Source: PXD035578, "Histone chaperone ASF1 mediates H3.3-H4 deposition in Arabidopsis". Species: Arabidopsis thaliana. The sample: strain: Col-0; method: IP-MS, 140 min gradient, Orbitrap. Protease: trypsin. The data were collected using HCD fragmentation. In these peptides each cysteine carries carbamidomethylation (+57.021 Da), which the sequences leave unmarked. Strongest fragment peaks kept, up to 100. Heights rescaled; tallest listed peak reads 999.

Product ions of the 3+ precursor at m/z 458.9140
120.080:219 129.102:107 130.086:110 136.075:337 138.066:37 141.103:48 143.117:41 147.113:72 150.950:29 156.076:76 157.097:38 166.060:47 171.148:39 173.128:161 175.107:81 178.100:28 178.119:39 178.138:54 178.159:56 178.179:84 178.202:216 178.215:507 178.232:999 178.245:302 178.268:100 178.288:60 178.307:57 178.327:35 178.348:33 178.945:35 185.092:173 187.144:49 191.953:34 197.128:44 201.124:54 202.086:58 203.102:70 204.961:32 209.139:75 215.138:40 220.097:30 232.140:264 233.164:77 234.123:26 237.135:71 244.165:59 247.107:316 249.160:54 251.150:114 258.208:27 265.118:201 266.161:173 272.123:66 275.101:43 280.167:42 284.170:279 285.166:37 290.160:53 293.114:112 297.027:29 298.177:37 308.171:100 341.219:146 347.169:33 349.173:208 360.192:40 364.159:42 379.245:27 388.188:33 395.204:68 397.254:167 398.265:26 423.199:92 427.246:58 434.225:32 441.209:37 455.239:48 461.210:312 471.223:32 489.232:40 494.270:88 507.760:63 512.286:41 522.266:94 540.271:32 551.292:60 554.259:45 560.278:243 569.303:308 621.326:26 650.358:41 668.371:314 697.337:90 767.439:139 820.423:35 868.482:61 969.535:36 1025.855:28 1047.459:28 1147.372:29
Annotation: imm. Y 136.075, y6 668.371, y5 569.303, y2 284.170, a2 265.118, y2-H2O 266.161, y3 397.254, y7 767.439, b2 293.114, y1-NH3 130.086, y1-H2O 129.102, int(GDIH) 423.199, y4-H2O 494.270, y1 147.113, int(VGD) 272.123, y8 868.482, y5-H2O 551.292, b2-H2O 275.101, y6-H2O 650.358, y4 512.286, b4-H2O 489.232, y9 969.535, b3-H2O 388.188, y3-H2O 379.245
Peptide matches: {"EYITTVVGDIHK": "99%"}
Modified residues: none
Molecular formula: C62H99N15O20
Explained intensity: 29%
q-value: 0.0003
Source protein: Putative ribosomal large subunit pseudouridine synthase SVR1, chloroplastic (SVR1, Q8L960)
Precursor neutral mass: 1373.720 Da
Residues whose order the peaks leave open: E1-Y2